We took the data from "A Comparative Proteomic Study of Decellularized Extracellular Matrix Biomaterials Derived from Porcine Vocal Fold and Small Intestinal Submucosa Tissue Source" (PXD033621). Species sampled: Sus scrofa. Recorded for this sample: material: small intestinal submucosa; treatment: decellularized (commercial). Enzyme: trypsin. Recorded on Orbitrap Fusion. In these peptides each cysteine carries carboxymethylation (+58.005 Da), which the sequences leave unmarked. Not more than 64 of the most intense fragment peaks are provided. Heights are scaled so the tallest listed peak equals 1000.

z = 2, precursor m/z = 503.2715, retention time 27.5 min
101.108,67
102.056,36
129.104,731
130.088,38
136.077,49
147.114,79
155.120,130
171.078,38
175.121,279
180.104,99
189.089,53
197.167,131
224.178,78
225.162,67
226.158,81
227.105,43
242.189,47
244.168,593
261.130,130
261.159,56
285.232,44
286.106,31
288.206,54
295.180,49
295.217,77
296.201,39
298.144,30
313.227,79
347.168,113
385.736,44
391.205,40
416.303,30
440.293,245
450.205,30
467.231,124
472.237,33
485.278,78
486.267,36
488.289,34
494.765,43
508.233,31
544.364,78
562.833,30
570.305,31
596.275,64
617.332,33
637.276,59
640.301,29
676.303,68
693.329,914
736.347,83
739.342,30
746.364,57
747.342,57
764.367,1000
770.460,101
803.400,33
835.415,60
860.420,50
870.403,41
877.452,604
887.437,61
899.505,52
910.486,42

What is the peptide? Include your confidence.
KLAPEYER, probability 99%

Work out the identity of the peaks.
101.108 is a1; 102.056 is imm(E); 136.077 is imm(Y); 175.121 is y1; 224.178 is b2-18; 225.162 is b2-17; 227.105 is internal PE; 242.189 is b2; 261.159 is b5-18^2; 285.232 is a3; 295.217 is b3-18; 296.201 is b3-17; 298.144 is internal APE; 313.227 is b3; 347.168 is y5^2; 450.205 is y3-17; 467.231 is y3; 494.765 is precursor-17^2; 596.275 is y4; 676.303 is y5-17; 693.329 is y5; 747.342 is y6-17; 764.367 is y6; 860.420 is y7-17; 877.452 is y7

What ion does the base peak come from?
The ion y6 accounts for m/z 764.367: the last 6 residues (APEYER), charge 1+.

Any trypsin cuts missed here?
1 in total, after K1.

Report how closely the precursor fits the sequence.
Compared with the calculated m/z (503.2718), the error amounts to -0.6 ppm.